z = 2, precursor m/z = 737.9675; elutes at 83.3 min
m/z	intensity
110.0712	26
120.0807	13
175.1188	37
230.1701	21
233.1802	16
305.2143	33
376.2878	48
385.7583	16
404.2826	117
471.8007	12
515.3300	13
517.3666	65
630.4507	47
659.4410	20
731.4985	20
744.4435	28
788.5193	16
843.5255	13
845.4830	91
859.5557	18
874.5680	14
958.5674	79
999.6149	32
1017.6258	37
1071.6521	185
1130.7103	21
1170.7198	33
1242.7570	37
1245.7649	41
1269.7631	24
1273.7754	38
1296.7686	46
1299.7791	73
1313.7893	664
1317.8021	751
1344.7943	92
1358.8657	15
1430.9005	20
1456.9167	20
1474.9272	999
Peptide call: (+304.21)-VLITGATGLLGR
Assignment confidence: confident
Mods: a TMTpro tag on the N-terminus
Chemical formula: C60[13C]7H120N16[15N]2O18
Calculated monoisotopic mass: 1473.9204 Da
Mass error: +0.1 ppm
Matched intensity: 48%
Backbone bonds with an ion: 10 of 11
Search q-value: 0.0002
Neutral mass: 1473.920 Da
Order not fixed by the main ion series: L10-G11
Peak identities: 1474.9272 precursor; 1071.6521 y11; 404.2826 b1; 845.4830 y9; 958.5674 y10; 517.3666 b2; 376.2878 a1; 630.4507 b3; 1017.6258 b8; 175.1188 y1; 305.2143 tag ion; 999.6149 b8-H2O; 1130.7103 b9; 731.4985 b4; 859.5557 b6; 788.5193 b5; 515.3300 y5

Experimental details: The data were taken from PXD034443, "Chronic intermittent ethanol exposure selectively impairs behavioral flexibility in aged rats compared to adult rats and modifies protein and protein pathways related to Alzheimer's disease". organism=Rattus norvegicus. The sample: material: hippocampus; time: aged (70 weeks old at start); tmt mix: ethanol gavage and water gavage rats; fraction: 1. The protein sample was treated with trypsin for digestion. The data come from Q Exactive HF.